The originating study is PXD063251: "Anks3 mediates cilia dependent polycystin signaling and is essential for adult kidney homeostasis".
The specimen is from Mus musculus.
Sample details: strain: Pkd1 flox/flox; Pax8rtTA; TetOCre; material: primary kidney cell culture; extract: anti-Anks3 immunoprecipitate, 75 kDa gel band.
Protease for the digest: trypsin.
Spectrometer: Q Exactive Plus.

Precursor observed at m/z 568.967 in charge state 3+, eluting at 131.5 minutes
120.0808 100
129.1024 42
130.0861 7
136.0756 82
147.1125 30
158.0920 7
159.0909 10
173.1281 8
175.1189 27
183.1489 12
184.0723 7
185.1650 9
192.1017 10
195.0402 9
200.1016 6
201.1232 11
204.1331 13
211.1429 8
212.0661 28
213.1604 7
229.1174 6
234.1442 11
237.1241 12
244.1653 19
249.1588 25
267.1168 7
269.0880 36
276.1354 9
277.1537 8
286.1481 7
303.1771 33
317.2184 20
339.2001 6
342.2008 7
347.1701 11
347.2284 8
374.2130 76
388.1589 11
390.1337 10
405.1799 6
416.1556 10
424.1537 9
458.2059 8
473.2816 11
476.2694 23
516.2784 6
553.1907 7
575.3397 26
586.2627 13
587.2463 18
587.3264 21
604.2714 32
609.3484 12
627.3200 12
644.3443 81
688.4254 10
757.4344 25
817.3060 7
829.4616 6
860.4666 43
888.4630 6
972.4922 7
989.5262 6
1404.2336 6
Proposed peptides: {"QAFQELQGDLVELSK": "99%"}
PTMs: none | Formula: C75H121N19O26 | Share of listed intensity explained: 34% | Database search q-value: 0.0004
Ion assignments:
120.08	F immonium
129.10	y1-H2O
130.09	y1-NH3
147.11	y1
200.10	b2
234.14	y2
342.20	internal LVE
347.17	b3
347.23	y3
458.21	b4-NH3
476.27	y4
575.34	y5
586.26	b5-H2O
587.25	b5-NH3
604.27	b5
688.43	y6
860.47	y8